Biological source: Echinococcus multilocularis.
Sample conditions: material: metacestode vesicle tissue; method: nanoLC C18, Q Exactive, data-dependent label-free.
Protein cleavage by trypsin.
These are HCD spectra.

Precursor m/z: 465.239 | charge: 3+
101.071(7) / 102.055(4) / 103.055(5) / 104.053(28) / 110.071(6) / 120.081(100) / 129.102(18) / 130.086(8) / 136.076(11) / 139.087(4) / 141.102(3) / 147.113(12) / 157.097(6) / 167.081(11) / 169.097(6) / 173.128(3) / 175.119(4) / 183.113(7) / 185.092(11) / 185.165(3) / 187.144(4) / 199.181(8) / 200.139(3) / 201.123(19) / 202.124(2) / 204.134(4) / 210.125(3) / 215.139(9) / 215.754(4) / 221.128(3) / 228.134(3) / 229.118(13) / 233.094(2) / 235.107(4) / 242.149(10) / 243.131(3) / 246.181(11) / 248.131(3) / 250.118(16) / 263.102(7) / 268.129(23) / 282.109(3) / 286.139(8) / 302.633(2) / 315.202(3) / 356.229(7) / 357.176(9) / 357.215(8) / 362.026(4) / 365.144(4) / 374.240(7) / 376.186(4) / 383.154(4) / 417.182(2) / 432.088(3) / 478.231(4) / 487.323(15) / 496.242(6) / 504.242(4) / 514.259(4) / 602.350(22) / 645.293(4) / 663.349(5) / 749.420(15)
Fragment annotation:
  101.071 imm(Q)
  104.053 imm(M)
  120.081 imm(F)
  129.102 y_1-H2O+
  130.086 y_1-NH3+
  147.113 y_1+
  157.097 int. PS-CO
  167.081 int. PS-H2O
  185.092 int. PS
  200.139 int. QV-CO
  201.123 a_2+
  202.124 a_2+ isotope
  228.134 int. QV
  229.118 b_2+
  233.094 int. TM
  235.107 int. FD-CO
  242.149 int. IQ
  246.181 y_2+
  263.102 int. FD
  268.129 int. PST-H2O
  286.139 int. PST
  356.229 y_3-H2O+
  357.176 int. DIQ
  357.215 y_3-NH3+
  374.240 y_3+
  376.186 int. FDI
  417.182 int. PSTM
  487.323 y_4+
  496.242 b_5-H2O+
  504.242 int. FDIQ
  602.350 y_5+
  645.293 b_6+
  749.420 y_6+
Rank 1: IDPSTMFDIQVK [near certain]
Calculated mass: 1392.6959 Da
Intensity explained: 74%
Bond coverage: 7 of 11
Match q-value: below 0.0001
Protein's organism: Echinococcus multilocularis
Observed mass: 1392.695 Da
Order taken from the database: I1-D2, P3-M6